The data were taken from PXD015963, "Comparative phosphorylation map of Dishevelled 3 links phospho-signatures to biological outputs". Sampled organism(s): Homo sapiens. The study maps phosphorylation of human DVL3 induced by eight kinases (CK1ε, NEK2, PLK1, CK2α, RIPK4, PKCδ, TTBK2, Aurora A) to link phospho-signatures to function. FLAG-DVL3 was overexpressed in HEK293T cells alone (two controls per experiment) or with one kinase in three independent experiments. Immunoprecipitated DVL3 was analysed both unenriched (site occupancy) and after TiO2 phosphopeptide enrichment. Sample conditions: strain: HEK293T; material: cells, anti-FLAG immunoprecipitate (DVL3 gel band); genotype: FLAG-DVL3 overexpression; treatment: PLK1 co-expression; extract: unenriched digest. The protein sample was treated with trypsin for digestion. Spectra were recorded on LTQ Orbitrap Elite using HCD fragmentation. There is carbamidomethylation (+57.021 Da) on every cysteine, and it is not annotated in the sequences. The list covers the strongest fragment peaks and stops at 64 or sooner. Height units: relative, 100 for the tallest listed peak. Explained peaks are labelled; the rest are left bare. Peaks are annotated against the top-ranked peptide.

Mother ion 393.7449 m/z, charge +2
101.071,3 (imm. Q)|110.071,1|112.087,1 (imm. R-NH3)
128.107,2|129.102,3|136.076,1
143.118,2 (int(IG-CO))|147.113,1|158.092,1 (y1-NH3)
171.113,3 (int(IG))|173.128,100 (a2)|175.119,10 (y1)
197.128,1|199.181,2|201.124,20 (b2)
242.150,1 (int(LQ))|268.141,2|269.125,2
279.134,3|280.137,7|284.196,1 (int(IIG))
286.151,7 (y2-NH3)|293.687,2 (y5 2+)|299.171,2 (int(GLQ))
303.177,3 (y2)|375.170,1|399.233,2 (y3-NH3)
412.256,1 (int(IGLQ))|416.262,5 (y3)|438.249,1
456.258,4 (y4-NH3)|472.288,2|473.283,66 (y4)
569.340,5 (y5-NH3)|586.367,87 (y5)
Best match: SIIGLQR (confidence 99%)
Elemental formula: C34H63N11O10
Calculated monoisotopic mass: 785.4759 Da
Intensity explained: 91%
Organism: Homo sapiens
Termini: one end was not made by the enzyme
Order not fixed by the main ion series: S1-I2